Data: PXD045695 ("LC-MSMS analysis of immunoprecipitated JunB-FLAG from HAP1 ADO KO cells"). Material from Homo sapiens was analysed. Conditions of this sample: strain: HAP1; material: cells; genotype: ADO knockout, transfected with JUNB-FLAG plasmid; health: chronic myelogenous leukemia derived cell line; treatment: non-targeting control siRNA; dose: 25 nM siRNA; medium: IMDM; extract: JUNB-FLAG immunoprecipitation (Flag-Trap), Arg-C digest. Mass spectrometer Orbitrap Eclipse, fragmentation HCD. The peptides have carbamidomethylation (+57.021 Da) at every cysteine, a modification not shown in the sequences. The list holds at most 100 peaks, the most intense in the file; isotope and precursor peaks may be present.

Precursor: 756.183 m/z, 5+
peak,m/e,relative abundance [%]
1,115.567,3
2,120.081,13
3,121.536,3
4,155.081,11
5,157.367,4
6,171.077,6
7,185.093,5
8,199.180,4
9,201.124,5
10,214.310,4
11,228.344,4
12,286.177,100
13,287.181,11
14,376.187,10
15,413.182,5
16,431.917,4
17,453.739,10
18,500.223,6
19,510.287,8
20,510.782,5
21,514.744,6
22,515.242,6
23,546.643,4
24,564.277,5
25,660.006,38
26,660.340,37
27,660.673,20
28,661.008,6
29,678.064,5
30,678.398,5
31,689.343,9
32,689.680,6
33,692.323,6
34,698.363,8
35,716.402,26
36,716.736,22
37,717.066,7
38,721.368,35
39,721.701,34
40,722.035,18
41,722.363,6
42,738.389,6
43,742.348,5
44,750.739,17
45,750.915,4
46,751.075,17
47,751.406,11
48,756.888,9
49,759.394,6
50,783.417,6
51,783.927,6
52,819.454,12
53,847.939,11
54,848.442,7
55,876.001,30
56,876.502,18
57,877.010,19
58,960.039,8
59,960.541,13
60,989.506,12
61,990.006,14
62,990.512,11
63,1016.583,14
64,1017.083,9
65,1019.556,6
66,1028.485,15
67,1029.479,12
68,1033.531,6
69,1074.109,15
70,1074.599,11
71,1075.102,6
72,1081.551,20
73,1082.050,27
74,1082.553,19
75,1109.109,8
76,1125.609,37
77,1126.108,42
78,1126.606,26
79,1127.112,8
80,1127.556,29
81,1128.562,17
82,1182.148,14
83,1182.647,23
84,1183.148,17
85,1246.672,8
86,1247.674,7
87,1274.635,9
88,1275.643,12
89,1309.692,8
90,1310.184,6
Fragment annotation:
698.363  y(13)(2+)
783.417  y(15)(2+) +AV
847.939  y(16)(2+) +E
989.506  y(18)(2+) +PW
660.006  y(18)(3+)
1081.551  y(20)(2+) +PS
721.368  y(20)(3+)
1028.485  b(11)
514.744  b(11)(2+)
1127.556  b(12) +V
564.277  b(12)(2+)
1274.635  b(13) +F
376.187  internal-FLD
413.182  internal-PWE
120.081  immonium F
515.242  b(11)(2+) iso1
660.340  y(18)(3+) iso1
660.673  y(18)(3+) iso2
661.008  y(18)(3+) iso3
721.701  y(20)(3+) iso1
722.035  y(20)(3+) iso2
722.363  y(20)(3+) iso3
848.442  y(16)(2+) iso1
990.006  y(18)(2+) iso1
990.512  y(18)(2+) iso2
1029.479  b(11) iso1
1082.050  y(20)(2+) iso1
1082.553  y(20)(2+) iso2
1128.562  b(12) iso1
1275.643  b(13) iso1
Best hit: SGFGVSHVADAVFLDIPSPWEAVGHAWDALKVEGGR
Reliability: 0.60
Other possibilities: none found
Measured neutral mass: 3775.879 Da